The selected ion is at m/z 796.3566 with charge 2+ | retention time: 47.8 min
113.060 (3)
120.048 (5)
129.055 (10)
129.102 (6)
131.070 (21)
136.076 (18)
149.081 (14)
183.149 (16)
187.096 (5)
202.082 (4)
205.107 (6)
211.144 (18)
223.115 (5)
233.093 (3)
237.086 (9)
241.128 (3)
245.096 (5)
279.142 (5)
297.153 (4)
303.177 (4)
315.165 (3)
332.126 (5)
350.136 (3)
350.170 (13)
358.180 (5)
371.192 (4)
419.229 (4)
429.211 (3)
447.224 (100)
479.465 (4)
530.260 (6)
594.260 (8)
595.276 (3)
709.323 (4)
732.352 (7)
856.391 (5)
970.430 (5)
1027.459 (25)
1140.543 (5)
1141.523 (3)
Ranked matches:
  YSSNLGNFNYEQR (0.99)
Elemental formula: C69H98N20O24 | Error: -4.8 ppm | Share of listed intensity explained: 19% | Cleavages seen: 7 of 12 | Protein: Apoptosis inhibitor 5 (API5, Q9BZZ5) | Residues: 488-500 | Measured neutral mass: 1590.699 Da | Stretches of unproven order: Y1-N4, Y10-E11, Q12-R13
Assigned peaks: 136.076 is imm(Y), 233.093 is b2-18, 303.177 is y2, 595.276 is y4, 709.323 is y5, 856.391 is y6, 970.430 is y7, 1027.459 is y8, 1140.543 is y9

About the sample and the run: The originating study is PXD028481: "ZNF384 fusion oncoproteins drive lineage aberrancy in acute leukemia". Origin (species): Homo sapiens. Recorded for this sample: extract: RIME chromatin immunoprecipitation. The sample was digested using trypsin. Instrument and fragmentation method: Q Exactive, HCD.